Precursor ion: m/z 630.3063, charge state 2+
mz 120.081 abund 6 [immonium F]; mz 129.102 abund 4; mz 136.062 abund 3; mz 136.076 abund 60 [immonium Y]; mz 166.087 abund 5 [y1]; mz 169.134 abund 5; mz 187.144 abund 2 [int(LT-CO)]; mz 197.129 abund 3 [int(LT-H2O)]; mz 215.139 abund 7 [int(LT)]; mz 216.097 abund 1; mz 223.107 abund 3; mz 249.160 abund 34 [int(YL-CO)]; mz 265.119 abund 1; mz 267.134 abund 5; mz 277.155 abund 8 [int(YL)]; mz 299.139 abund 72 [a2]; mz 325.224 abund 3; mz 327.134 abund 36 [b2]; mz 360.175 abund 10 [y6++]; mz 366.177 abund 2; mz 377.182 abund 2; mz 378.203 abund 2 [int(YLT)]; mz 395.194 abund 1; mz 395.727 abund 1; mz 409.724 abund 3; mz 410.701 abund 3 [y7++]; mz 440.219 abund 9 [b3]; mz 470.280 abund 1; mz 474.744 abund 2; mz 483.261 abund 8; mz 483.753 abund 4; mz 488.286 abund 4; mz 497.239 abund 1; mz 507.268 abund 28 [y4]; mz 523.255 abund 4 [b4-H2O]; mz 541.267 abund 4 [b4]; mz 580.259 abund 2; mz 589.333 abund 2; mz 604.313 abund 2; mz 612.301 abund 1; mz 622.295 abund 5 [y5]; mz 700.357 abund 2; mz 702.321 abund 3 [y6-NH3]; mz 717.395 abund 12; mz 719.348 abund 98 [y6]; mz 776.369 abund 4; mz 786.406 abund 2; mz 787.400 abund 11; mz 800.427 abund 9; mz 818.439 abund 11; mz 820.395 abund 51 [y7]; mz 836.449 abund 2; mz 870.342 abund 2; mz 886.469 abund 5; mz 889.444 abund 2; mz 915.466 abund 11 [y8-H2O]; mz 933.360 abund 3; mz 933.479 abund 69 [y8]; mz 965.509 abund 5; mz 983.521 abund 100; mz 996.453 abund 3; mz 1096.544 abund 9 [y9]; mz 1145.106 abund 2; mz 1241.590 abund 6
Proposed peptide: YYLTPDGQRF
Confidence in the match: very high, 99%
Other candidates: n/a
Modifications: none
Molecular formula: C59H82N14O17
Cleavages seen: 7 of 9
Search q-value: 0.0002
Precursor neutral mass: 1258.598 Da
Residues whose order the peaks leave open: G7-R9

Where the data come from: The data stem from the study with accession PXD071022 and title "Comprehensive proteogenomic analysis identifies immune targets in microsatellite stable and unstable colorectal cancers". Taxonomy: Homo sapiens. Conditions of this sample: material: primary tumor tissue (large intestine); clinical group: colorectal adenocarcinoma; extract: HLA class I peptides (W6/32 immunoprecipitation). Which protease was used? None; the peptides were measured undigested. Instrument of acquisition: Orbitrap Ascend.